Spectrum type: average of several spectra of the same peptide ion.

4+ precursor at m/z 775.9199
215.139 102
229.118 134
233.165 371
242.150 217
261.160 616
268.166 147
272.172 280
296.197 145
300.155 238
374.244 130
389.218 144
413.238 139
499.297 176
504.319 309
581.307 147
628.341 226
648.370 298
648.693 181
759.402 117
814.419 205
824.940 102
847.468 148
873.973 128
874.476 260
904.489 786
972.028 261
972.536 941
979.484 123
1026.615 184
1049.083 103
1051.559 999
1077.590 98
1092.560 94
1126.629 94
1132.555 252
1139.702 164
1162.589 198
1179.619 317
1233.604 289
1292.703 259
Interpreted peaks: 272.172 y2, 499.297 y4, 628.341 y5, 814.419 y6, 1132.555 y10, 1233.604 y11, 1126.629 b10
Assignment: SVLELIEKVDVHAIAHLTGGGFWENIPR
Confidence: 0.90
Next best: none found
Molecular formula: C142H222N38O40
Calculated mass: 3099.6506 Da
Share of listed intensity explained: 15%

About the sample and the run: Source organism: Escherichia coli. The fragmentation method was HCD.